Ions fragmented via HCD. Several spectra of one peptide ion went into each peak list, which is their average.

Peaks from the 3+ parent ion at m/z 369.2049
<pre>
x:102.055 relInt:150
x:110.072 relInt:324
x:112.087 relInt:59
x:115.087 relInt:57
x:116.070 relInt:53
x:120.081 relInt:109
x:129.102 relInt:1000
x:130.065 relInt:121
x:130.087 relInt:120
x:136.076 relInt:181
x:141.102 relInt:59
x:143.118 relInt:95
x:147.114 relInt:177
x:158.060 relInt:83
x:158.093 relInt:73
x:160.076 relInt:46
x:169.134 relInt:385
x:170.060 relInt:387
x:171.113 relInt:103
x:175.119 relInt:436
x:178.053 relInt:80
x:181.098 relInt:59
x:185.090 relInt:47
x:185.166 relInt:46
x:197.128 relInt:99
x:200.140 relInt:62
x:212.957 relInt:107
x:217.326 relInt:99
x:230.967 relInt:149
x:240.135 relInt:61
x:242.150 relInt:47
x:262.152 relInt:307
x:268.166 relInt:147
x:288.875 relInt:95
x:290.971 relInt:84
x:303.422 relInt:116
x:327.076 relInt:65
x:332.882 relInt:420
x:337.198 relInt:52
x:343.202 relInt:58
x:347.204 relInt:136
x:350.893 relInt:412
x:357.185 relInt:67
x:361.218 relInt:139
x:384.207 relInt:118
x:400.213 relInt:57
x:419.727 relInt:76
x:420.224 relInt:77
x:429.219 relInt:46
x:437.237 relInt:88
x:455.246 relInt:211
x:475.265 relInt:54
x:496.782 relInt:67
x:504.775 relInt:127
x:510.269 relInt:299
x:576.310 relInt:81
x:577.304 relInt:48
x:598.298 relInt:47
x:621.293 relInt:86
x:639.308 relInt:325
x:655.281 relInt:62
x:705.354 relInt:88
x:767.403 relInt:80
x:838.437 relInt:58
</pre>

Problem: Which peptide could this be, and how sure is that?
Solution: PVAAKEYATR
Confidence: 0.99

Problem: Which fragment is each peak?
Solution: 102.055 -> imm. E; 112.087 -> imm. R-NH3; 136.076 -> imm. Y; 158.093 -> y1-NH3; 169.134 -> a2; 175.119 -> y1; 197.128 -> b2; 242.150 -> internal-VAA; 268.166 -> b3; 347.204 -> y3; 384.207 -> y6 2+; 400.213 -> internal-AAKE; 419.727 -> y7 2+; 420.224 -> y7 2+ isotope; 455.246 -> y8 2+; 504.775 -> y9 2+; 510.269 -> y4; 621.293 -> y5-H2O; 639.308 -> y5; 767.403 -> y6; 838.437 -> y7